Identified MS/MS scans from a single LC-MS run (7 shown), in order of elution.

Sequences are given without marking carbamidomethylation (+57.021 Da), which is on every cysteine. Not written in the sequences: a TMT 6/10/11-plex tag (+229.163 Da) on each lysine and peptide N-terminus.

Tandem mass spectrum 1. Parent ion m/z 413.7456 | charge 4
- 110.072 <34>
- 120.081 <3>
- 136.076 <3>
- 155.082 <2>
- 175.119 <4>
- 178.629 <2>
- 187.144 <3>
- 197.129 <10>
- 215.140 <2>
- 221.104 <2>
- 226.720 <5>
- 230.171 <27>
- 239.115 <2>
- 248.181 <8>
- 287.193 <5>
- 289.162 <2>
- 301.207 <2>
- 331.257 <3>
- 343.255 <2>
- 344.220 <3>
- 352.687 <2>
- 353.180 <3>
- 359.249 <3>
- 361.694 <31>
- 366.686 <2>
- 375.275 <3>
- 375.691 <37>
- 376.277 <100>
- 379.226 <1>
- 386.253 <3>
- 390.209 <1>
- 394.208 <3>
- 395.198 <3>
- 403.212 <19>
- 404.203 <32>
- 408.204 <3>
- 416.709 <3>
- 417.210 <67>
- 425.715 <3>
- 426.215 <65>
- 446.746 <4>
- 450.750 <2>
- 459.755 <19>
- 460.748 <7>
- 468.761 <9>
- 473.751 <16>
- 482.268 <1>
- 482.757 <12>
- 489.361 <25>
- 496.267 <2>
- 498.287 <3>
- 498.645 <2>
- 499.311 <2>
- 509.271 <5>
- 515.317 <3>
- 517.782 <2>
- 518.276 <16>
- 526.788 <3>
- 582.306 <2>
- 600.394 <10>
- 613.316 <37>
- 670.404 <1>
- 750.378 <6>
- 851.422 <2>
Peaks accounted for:
m/z 376.28: y1 +K
m/z 489.36: y2 +I
m/z 287.19: b1 +G
m/z 498.29: b3 +PN
m/z 613.32: b4 +D
m/z 750.38: b5 +H
m/z 375.69: b5^2
m/z 851.42: b6 +T
m/z 426.22: b6^2
m/z 482.76: b7^2 +I
m/z 518.28: b8^2 +A
m/z 582.31: b9^2 +Q
m/z 359.25: y1-17
m/z 600.39: y3-17
m/z 366.69: b5-18^2
m/z 417.21: b6-18^2
m/z 473.75: b7-18^2
m/z 509.27: b8-18^2
m/z 187.14: int TI-28
m/z 197.13: int TI-18
m/z 215.14: int TI
m/z 221.10: int HT-18
m/z 239.12: int HT
m/z 110.07: imm H
m/z 230.17: cleaved tag
Suggested sequence: GPNDHTIAQIK [confident, 99%]
Mass error: +4.5 ppm | Intensity explained: 71%

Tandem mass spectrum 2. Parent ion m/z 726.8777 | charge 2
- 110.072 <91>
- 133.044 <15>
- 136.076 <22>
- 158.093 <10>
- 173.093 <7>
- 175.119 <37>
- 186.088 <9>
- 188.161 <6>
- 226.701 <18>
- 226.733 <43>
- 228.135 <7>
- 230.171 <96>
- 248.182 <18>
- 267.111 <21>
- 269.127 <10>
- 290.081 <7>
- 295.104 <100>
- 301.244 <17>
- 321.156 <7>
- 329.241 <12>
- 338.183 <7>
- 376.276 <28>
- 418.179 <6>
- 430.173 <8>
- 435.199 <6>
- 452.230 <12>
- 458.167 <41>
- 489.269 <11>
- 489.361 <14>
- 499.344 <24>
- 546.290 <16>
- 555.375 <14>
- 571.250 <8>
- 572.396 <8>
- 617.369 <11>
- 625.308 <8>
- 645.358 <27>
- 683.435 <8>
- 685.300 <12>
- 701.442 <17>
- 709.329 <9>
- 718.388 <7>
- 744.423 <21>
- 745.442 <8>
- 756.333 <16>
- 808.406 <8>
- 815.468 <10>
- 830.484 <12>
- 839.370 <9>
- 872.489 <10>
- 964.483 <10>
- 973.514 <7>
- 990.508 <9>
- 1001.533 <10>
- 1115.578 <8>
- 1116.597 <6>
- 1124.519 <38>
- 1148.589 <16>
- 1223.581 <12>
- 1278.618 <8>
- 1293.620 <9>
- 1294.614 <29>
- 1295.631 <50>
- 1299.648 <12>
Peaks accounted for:
m/z 175.12: y1 +R
m/z 338.18: y2 +Y
m/z 452.23: y3 +N
m/z 709.33: y6 +AGE
m/z 808.41: y7 +V
m/z 964.48: y9 +GV
m/z 1124.52: y10 +C
m/z 329.24: b1 +V
m/z 489.27: b2 +C
m/z 546.29: b3 +G
m/z 645.36: b4 +V
m/z 744.42: b5 +V
m/z 815.47: b6 +A
m/z 872.49: b7 +G
m/z 1001.53: b8 +E
m/z 1115.58: b9 +N
m/z 1278.62: b10 +Y
m/z 158.09: y1-17
m/z 321.16: y2-17
m/z 435.20: y3-17
m/z 301.24: a1
m/z 617.37: a4
m/z 228.14: int VAG
m/z 133.04: imm C(cam)
m/z 136.08: imm Y
m/z 230.17: cleaved tag
m/z 1116.60: b9 iso1
Suggested sequence: VCGVVAGENYR [fairly confident, 90%]
Mass error: +1.0 ppm | Intensity explained: 39%

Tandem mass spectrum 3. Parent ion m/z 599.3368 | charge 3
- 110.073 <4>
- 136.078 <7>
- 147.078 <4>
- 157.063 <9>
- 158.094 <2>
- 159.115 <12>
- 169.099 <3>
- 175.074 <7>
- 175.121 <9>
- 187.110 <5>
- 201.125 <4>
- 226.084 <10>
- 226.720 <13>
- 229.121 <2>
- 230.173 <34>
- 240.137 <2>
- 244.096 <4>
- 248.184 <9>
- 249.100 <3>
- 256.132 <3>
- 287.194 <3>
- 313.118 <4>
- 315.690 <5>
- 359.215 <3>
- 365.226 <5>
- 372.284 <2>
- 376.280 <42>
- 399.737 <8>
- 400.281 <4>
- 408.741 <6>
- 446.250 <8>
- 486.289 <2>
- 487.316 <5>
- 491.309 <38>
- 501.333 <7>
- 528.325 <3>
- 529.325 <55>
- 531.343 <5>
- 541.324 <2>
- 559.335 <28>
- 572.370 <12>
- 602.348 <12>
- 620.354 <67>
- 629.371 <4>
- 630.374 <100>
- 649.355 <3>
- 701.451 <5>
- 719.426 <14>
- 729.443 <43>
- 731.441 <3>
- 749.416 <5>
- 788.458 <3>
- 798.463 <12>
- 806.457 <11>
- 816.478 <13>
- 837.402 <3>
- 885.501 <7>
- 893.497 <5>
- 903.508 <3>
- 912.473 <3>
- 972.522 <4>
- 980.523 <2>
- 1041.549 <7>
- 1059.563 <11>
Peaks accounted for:
m/z 376.28: y1 +K
m/z 491.31: y2 +D
m/z 620.35: y3 +E
m/z 719.43: y4 +V
m/z 806.46: y5 +S
m/z 893.50: y6 +S
m/z 980.52: y7 +S
m/z 359.22: b1 +E
m/z 446.25: b2 +S
m/z 559.34: b3 +L
m/z 630.37: b4 +A
m/z 729.44: b5 +V
m/z 816.48: b6 +S
m/z 903.51: b7 +S
m/z 602.35: y3-18
m/z 541.32: b3-18
m/z 798.46: b6-18
m/z 885.50: b7-18
m/z 1059.56: b9-18
m/z 531.34: a3
m/z 701.45: a5
m/z 147.08: int SS-28
m/z 157.06: int SS-18
m/z 159.12: int VS-28
m/z 169.10: int VS-18
m/z 175.07: int SS
m/z 187.11: int VS
m/z 201.13: int SL
m/z 229.12: int VE
m/z 230.17: cleaved tag
Suggested sequence: ESLAVSSSSVEDK [confident, 99%]
Mass error: +15.0 ppm | Intensity explained: 70%

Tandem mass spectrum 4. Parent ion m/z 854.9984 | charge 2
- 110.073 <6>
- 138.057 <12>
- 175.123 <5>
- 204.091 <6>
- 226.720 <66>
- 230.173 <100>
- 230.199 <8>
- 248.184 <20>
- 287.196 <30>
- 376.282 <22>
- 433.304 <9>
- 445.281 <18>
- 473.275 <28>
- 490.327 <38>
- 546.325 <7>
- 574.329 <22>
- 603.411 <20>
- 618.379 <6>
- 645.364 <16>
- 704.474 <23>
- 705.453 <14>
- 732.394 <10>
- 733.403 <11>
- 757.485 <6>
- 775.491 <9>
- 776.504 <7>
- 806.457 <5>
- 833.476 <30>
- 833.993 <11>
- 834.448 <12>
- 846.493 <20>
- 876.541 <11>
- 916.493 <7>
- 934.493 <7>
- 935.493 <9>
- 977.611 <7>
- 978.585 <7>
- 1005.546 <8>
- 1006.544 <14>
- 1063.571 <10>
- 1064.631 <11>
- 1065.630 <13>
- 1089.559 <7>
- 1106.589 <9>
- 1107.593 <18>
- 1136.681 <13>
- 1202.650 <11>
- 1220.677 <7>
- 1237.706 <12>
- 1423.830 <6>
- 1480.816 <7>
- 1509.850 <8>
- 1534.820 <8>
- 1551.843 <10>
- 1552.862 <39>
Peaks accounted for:
m/z 376.28: y1 +K
m/z 433.30: y2 +G
m/z 490.33: y3 +G
m/z 603.41: y4 +I
m/z 704.47: y5 +T
m/z 775.49: y6 +A
m/z 876.54: y7 +T
m/z 977.61: y8 +T
m/z 1064.63: y9 +S
m/z 287.20: b1 +G
m/z 473.28: b2 +W
m/z 574.33: b3 +T
m/z 645.36: b4 +A
m/z 732.39: b5 +S
m/z 934.49: b7 +TT
m/z 1005.55: b8 +A
m/z 1106.59: b9 +T
m/z 757.49: y6-18
m/z 916.49: b7-18
m/z 445.28: a2
m/z 546.33: a3
m/z 846.49: precursor-17^2
m/z 230.17: cleaved tag
m/z 776.50: y6 iso1
m/z 1065.63: y9 iso1
Suggested sequence: GWTASTTATIGGK [confident, 99%]
Mass error: +15.3 ppm | Intensity explained: 54%

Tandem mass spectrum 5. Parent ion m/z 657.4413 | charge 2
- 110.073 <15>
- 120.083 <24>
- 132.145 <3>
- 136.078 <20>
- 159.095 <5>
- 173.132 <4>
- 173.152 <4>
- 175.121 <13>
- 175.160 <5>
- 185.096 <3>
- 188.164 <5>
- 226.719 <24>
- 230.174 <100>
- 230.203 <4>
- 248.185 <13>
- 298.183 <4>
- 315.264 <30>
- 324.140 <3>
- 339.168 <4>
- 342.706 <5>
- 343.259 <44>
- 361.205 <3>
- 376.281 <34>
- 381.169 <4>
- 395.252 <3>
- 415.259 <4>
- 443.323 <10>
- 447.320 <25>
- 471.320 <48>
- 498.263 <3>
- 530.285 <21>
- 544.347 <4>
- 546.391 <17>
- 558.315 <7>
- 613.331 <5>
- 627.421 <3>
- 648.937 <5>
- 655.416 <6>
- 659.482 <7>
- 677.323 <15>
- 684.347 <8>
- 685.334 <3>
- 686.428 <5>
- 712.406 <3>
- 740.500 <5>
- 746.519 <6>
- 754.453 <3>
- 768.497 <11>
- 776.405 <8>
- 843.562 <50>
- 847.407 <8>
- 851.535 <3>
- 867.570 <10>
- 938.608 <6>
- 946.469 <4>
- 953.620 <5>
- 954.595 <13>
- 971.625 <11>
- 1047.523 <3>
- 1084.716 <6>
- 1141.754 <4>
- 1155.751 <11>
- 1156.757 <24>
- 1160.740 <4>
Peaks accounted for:
m/z 376.28: y1 +K
m/z 447.32: y2 +A
m/z 546.39: y3 +V
m/z 659.48: y4 +L
m/z 746.52: y5 +S
m/z 843.56: y6 +P
m/z 971.63: y7 +Q
m/z 343.26: b1 +I
m/z 471.32: b2 +Q
m/z 655.42: b4 +PS
m/z 768.50: b5 +L
m/z 867.57: b6 +V
m/z 938.61: b7 +A
m/z 953.62: y7-18
m/z 954.60: y7-17
m/z 315.26: a1
m/z 443.32: a2
m/z 627.42: a4
m/z 740.50: a5
m/z 648.94: precursor-17^2
m/z 185.10: int PS
m/z 298.18: int PSL
m/z 230.17: cleaved tag
Suggested sequence: IQPSLVAK [confident, 99%]
Mass error: +14.9 ppm | Intensity explained: 59%

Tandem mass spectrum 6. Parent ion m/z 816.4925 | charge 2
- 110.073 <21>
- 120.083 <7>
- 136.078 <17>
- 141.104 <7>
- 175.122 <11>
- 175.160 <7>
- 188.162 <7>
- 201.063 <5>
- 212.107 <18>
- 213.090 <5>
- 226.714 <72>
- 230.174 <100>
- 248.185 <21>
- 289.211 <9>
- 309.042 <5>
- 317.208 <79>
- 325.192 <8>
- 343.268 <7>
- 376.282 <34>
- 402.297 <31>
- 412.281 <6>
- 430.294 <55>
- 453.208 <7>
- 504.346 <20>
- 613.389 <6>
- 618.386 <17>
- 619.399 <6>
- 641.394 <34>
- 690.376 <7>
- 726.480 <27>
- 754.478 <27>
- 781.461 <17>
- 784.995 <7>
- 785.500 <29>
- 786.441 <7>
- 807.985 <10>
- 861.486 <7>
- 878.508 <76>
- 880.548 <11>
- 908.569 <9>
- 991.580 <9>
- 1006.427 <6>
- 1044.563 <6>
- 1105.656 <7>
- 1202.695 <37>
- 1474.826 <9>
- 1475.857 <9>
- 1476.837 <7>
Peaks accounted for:
m/z 376.28: y1 +K
m/z 504.35: y2 +Q
m/z 618.39: y3 +N
m/z 781.46: y4 +Y
m/z 878.51: y5 +P
m/z 1202.70: y8 +PNL
m/z 317.21: b1 +S
m/z 430.29: b2 +L
m/z 641.39: b4 +PN
m/z 754.48: b5 +L
m/z 861.49: y5-17
m/z 412.28: b2-18
m/z 289.21: a1
m/z 402.30: a2
m/z 613.39: a4
m/z 726.48: a5
m/z 807.99: precursor-17^2
m/z 212.11: int PN
m/z 325.19: int LPN
m/z 136.08: imm Y
m/z 230.17: cleaved tag
m/z 619.40: y3 iso1
Suggested sequence: SLPNLPYNQK [confident, 99%]
Mass error: +15.7 ppm | Intensity explained: 68%

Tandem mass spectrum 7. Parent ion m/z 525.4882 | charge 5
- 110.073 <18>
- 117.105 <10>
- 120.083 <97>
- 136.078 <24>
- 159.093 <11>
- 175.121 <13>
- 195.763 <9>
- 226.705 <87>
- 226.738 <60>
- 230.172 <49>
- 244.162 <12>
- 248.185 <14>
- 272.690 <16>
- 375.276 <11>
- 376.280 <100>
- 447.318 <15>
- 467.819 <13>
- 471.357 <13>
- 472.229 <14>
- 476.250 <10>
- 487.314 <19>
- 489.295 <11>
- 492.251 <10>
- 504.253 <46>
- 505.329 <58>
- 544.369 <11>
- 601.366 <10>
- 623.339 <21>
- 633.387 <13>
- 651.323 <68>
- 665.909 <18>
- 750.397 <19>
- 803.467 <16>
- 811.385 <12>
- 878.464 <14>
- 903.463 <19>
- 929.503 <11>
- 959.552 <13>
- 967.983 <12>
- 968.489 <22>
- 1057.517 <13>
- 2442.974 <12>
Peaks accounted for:
m/z 376.28: y1 +K
m/z 505.33: y2 +E
m/z 504.25: b3 +GCG
m/z 651.32: b4 +F
m/z 750.40: b5 +V
m/z 878.46: b6 +Q
m/z 903.46: b14^2
m/z 967.98: b15^2 +E
m/z 487.31: y2-18
m/z 244.16: y2-18^2
m/z 476.25: a3
m/z 120.08: imm F
m/z 230.17: cleaved tag
m/z 968.49: b15^2 iso1
Suggested sequence: GCGFVQFVNRPNAEEALEK [fairly confident, 90%]
Mass error: +15.8 ppm | Intensity explained: 52%

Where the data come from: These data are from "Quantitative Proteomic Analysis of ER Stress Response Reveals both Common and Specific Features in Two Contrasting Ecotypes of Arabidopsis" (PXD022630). This one is from Arabidopsis thaliana. The sample: material: whole seedlings. Digestion: trypsin. Measured on Q Exactive (HCD).